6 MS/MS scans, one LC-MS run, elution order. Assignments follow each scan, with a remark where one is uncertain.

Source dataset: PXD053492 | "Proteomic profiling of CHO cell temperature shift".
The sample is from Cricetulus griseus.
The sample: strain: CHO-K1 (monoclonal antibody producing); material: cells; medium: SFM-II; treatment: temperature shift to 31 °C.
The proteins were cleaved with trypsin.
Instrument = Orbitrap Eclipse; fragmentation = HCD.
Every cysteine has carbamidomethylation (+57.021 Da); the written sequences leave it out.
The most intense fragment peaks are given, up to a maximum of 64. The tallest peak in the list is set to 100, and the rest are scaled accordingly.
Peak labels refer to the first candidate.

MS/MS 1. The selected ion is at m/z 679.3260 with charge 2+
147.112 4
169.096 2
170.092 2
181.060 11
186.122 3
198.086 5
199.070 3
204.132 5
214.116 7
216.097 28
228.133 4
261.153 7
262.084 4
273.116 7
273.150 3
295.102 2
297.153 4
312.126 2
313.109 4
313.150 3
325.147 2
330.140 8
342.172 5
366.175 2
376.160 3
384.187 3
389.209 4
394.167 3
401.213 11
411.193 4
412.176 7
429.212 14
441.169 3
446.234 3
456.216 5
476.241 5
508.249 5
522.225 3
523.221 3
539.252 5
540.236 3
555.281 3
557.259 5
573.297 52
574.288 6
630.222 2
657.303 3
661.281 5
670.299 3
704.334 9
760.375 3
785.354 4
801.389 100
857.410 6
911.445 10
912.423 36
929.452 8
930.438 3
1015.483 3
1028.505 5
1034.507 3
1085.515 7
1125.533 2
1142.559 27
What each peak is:
- 147.11: y1 +K
- 204.13: y2 +G
- 261.15: y3 +G
- 389.21: y4 +Q
- 476.24: y5 +S
- 573.30: y6 +P
- 704.33: y7 +M
- 801.39: y8 +P
- 929.45: y9 +Q
- 1028.51: y10 +V
- 1085.52: y11 +G
- 1142.56: y12 +G
- 216.10: b2 +SQ
- 273.12: b3 +G
- 330.14: b4 +G
- 429.21: b5 +V
- 557.26: b6 +Q
- 785.35: b8 +PM
- 186.12: y2-H2O
- 555.28: y6-H2O
- 911.45: y9-H2O
- 912.42: y9-NH3
- 456.22: y9-H2O²⁺
- 1125.53: y12-NH3
- 198.09: b2-H2O
- 199.07: b2-NH3
- 312.13: b4-H2O
- 313.11: b4-NH3
- 411.19: b5-H2O
- 412.18: b5-NH3
- 539.25: b6-H2O
- 540.24: b6-NH3
- 401.21: a5
- 214.12: internal GGV
- 228.13: internal VQ
- 313.15: internal PSQ
- 342.17: internal QGGV
Candidates, best first:
1) SQGGVQPMPSQGGK (almost certain, 99%)
PTMs: none
Elemental formula: C55H92N18O20S
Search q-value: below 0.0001
Protein's organism: Cricetulus griseus

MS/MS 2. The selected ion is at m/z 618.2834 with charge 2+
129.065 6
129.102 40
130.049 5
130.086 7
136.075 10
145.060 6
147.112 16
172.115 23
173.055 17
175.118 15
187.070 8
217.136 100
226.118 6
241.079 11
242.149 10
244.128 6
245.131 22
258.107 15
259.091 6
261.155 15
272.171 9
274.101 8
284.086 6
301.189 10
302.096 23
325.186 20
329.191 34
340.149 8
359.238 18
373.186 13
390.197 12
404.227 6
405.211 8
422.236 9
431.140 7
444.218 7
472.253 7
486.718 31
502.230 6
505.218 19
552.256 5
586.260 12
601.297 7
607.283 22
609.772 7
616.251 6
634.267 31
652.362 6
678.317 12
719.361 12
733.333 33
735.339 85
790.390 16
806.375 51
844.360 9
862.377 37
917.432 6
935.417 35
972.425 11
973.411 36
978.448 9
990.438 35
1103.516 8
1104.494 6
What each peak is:
- 147.11: y1 +K
- 261.16: y2 +N
- 390.20: y3 +E
- 505.22: y4 +D
- 634.27: y5 +E
- 733.33: y6 +V
- 862.38: y7 +E
- 990.44: y8 +Q
- 1103.52: y9 +L
- 552.26: y9²⁺
- 245.13: b2 +ML
- 373.19: b3 +Q
- 502.23: b4 +E
- 601.30: b5 +V
- 129.10: y1-H2O
- 130.09: y1-NH3
- 244.13: y2-NH3
- 616.25: y5-H2O
- 844.36: y7-H2O
- 972.43: y8-H2O
- 973.41: y8-NH3
- 486.72: y8-H2O²⁺
- 217.14: a2
- 242.15: internal LQ
- 258.11: internal QE
Candidates, best first:
1) MLQEVEDENK at M+1 (highly likely, 90%)
PTMs: none
Elemental formula: C50H83N13O21S

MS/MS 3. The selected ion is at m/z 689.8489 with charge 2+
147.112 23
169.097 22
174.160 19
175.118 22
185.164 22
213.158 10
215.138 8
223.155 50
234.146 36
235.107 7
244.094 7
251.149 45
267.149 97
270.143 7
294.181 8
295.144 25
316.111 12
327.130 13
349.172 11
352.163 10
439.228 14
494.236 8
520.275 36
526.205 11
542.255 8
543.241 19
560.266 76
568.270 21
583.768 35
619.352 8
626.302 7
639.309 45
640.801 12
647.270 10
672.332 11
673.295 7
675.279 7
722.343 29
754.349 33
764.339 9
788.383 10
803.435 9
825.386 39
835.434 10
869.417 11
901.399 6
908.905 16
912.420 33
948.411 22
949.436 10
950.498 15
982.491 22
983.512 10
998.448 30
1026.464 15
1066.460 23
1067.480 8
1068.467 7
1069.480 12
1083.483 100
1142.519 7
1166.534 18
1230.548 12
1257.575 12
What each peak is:
- 147.11: y1 +K
- 294.18: y2 +F
- 520.28: y4 +PE
- 764.34: y6 +ED
- 998.45: y8 +SF
- 1069.48: y9 +A
- 1166.53: y10 +P
- 583.77: y10²⁺
- 213.16: b2 +LV
- 185.16: a2
Candidates, best first:
1) LVPASFEDPEFK (almost certain, 99%)
PTMs: none
Elemental formula: C65H95N13O20
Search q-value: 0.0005
Protein's organism: Cricetulus griseus
Further peaks fit a co-eluting peptide: FFGNSWAETYR, charge 2, m/z 689.31; its peaks: y1 175.12, b2 295.14, b3 352.16, y3 439.23, y4 568.27, y5 639.31, y6 825.39, y7 912.42, y8 1026.46, y9 1083.48, y10 1230.55

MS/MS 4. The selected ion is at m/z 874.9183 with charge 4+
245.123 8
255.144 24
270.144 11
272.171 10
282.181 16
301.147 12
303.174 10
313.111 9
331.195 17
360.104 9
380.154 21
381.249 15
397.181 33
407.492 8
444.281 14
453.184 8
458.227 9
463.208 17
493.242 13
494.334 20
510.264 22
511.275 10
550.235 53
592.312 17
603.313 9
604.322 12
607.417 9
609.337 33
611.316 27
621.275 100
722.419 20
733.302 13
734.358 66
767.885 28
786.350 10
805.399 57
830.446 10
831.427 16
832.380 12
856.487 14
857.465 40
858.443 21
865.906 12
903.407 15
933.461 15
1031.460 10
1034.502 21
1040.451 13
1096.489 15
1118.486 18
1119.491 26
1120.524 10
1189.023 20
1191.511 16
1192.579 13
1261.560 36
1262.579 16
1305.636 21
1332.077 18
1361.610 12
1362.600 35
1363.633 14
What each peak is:
- 303.17: y2 +QR
- 463.21: y3 +C
- 550.24: y4 +S
- 621.28: y5 +A
- 734.36: y6 +L
- 805.40: y7 +A
- 933.46: y8 +Q
- 1034.50: y9 +T
- 1192.58: y11 +GT
- 1096.49: y19²⁺
- 1189.02: y21²⁺ +GQ
- 397.18: b4
- 510.26: b5 +I
- 609.34: b6 +V
- 722.42: b7 +I
- 458.23: y8-H2O²⁺
- 380.15: b4-NH3
- 493.24: b5-NH3
- 592.31: b6-NH3
- 282.18: internal PAI
- 381.25: internal PAIV
- 494.33: internal PAIVI
- 607.42: internal PAIVII
Candidates, best first:
1) NNPAIVIIGNNGQINYDHQNDGTTQALASCQR (highly likely, 90%)
PTMs: only the fixed ones
Elemental formula: C144H230N48O52S
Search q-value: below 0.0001
Protein's organism: Cricetulus griseus

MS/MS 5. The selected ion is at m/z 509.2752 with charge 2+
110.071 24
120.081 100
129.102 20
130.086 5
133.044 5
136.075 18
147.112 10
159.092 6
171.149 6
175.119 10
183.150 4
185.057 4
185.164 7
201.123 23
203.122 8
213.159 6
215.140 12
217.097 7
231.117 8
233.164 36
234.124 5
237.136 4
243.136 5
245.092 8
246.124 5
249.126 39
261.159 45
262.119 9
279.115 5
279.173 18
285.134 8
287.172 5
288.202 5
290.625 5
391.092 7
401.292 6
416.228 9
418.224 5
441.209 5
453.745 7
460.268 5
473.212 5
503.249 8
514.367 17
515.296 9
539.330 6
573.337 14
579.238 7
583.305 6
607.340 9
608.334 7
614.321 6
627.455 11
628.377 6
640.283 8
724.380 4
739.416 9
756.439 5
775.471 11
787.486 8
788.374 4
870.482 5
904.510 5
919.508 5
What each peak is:
- 175.12: y1 +R
- 288.20: y2 +L
- 401.29: y3 +L
- 514.37: y4 +L
- 627.46: y5 +L
- 787.49: y6 +C
- 391.09: b3 +DDC
- 133.04: Imm-C(cam)
Candidates, best first:
1) DDCLLLLR (highly likely, 90%)
PTMs: only the fixed ones
Elemental formula: C43H76N12O14S
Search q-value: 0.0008
Protein's organism: Cricetulus griseus

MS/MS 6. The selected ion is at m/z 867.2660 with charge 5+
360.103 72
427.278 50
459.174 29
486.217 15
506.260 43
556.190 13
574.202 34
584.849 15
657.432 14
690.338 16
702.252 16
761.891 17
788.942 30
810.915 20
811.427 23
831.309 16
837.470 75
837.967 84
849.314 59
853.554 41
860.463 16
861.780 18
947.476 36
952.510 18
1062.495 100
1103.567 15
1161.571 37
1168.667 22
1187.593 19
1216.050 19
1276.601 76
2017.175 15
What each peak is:
- 657.43: y6
- 853.55: y8 +PV
- 427.28: y8²⁺
- 1168.67: y11 +PSM
- 584.85: y11²⁺
- 788.94: y15²⁺
- 837.47: y16²⁺ +P
- 810.92: b14²⁺
- 860.46: b15²⁺ +V
- 506.26: internal PPPVD
- 837.97: y16²⁺ M+1
Candidates, best first:
1) VFLSPDLEHQLQNVVQELDLEIVPPPVDPSMPVILNIGK (about even, 60%)